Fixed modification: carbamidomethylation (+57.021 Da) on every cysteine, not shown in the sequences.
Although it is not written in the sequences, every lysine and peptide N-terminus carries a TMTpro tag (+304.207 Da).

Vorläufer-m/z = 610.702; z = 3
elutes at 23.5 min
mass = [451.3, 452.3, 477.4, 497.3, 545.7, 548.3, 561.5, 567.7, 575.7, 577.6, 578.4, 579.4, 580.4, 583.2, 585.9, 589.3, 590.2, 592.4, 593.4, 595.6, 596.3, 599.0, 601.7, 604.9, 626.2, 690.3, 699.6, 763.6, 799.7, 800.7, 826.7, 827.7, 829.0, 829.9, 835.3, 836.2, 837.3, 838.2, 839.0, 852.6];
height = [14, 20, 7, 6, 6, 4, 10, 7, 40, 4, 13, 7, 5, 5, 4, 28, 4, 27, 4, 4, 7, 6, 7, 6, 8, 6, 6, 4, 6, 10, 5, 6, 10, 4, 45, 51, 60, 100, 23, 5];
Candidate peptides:
  KQQQEEK, 60%
Neutral mass: 1829.084 Da
Marked peaks: 451.3 y1; 561.5 b4++; 837.3 y4

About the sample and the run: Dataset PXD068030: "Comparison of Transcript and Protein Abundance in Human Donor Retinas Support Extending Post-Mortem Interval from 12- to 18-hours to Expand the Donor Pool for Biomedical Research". Sample: Homo sapiens. Sample conditions: material: retina (macular punch inferior to fovea); mixed in multiplex: post-mortem interval 12 h and 18 h, 7 donors; fraction: high pH fraction 23% acetonitrile. Peptides were generated by digestion with trypsin. Fragmentation was carried out by CID, with Orbitrap Eclipse as the instrument. MS2 resolution: low (0.5 m/z tolerance).